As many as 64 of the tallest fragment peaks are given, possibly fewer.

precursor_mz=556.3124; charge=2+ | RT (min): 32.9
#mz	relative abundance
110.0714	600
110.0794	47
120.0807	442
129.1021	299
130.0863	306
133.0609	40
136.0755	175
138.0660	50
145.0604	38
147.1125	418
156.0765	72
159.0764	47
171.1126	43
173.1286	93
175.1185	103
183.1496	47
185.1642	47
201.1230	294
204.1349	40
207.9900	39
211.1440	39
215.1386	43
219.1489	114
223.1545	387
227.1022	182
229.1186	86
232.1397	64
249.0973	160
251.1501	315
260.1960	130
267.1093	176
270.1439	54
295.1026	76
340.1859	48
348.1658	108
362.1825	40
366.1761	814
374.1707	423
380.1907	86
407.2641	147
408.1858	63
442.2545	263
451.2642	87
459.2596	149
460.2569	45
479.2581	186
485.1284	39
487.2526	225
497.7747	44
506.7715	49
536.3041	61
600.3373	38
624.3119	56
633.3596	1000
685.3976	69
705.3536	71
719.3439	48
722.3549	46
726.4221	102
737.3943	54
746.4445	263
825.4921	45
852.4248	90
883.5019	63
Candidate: VEHIPEFIK
Probability correct: 99%
Modifications: none
Chemical formula: C53H82N12O14
Precursor error: +2.6 ppm
Matched intensity: 80%
Cleavages seen: 8 of 8
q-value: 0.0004
Neutral mass: 1110.610 Da
Termini: one end was not made by the enzyme
Labelled peaks:
ion	m/z
y1	147.1125
y2	260.1960
y3	407.2641
y4	536.3041
y5	633.3596
y6	746.4445
y7	883.5019
y7++	442.2545
y8++	506.7715
b2	229.1186
b3	366.1761
b4	479.2581
b6	705.3536
b7	852.4248
y1-H2O	129.1021
y1-NH3	130.0863
y8-H2O++	497.7747
b3-H2O	348.1658
a2	201.1230
a4	451.2642
int(IP-CO)	183.1496
int(IP)	211.1440
int(HI-CO)	223.1545
int(PE)	227.1022
int(EH-H2O)	249.0973
int(HI)	251.1501
int(EH)	267.1093
int(IPE)	340.1859
int(EHI-H2O)	362.1825
int(PEF)	374.1707
int(EHI)	380.1907
int(IPEF)	487.2526
imm(H)	110.0714
imm(F)	120.0807

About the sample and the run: Digestion was done with trypsin. Acquisition: HCD on Q Exactive.